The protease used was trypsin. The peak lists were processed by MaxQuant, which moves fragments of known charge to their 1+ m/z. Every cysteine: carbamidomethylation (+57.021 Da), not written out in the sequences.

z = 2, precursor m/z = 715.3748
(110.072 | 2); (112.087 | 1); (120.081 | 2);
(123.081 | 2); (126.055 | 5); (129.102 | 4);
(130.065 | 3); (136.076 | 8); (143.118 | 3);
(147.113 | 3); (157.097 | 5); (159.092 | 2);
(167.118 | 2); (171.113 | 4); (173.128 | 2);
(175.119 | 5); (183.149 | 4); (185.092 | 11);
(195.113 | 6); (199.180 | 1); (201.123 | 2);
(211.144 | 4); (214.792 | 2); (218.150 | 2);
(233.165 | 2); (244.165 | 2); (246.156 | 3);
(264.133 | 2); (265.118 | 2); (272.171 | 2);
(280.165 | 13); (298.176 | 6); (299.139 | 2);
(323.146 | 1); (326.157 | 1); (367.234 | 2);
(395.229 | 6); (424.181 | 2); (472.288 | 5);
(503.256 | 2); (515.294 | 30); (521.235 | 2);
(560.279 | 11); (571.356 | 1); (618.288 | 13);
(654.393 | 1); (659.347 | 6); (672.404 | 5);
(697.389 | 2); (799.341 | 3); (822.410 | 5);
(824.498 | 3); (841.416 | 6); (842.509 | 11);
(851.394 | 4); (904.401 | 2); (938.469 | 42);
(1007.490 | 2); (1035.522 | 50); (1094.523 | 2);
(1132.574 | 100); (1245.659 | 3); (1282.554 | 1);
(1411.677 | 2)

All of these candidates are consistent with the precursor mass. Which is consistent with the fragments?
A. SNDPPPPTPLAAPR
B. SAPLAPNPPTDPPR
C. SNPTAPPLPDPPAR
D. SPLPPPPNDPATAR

Best fit: D
In terms of matched b and y ions, the counts are 2 for A, 2 for B, 3 for C and 11 for D.

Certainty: confident
Peak identities:
y11: 1132.574
y10: 1035.522
y9: 938.469
y5: 515.294
b3-H2O: 280.165
PPPPND internal: 618.288
b2: 185.092
y8: 841.416
b4: 395.229
b3: 298.176
PP internal: 195.113
y1: 175.119
a2: 157.097
PL-CO internal: 183.149
PL internal: 211.144
y12: 1245.659
y2: 246.156
PPPND internal: 521.235
PP-CO internal: 167.118
a4: 367.234
PPND internal: 424.181
immonium R-NH3: 112.087